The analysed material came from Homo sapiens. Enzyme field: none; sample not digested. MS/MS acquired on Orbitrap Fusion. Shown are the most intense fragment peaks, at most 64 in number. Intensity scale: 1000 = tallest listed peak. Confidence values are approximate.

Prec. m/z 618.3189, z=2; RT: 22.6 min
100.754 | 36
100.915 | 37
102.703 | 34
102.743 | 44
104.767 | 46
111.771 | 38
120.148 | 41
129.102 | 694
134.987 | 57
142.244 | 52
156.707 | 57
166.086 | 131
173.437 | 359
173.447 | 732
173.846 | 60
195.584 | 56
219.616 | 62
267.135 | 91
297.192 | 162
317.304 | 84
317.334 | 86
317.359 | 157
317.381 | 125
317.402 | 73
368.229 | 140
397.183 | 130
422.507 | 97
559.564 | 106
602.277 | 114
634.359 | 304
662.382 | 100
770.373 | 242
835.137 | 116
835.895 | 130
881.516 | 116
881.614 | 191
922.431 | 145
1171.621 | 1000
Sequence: KESEQPAKATF
Reliability: probable
Chemical formula: C54H86N14O19
Calculated monoisotopic mass: 1234.6194 Da
Precursor error: +3.1 ppm
Share of listed intensity explained: 14%
Bonds covered: 4 of 10
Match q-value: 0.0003
Source protein: Nuclear pore complex protein Nup153 (NUP153, P49790)
Residues: 1161-1171
Organism: Homo sapiens
Measured neutral mass: 1234.623 Da
Peak annotations: y6 (634.359), b7 (770.373), y1 (166.086), b5 (602.277), y2 (267.135)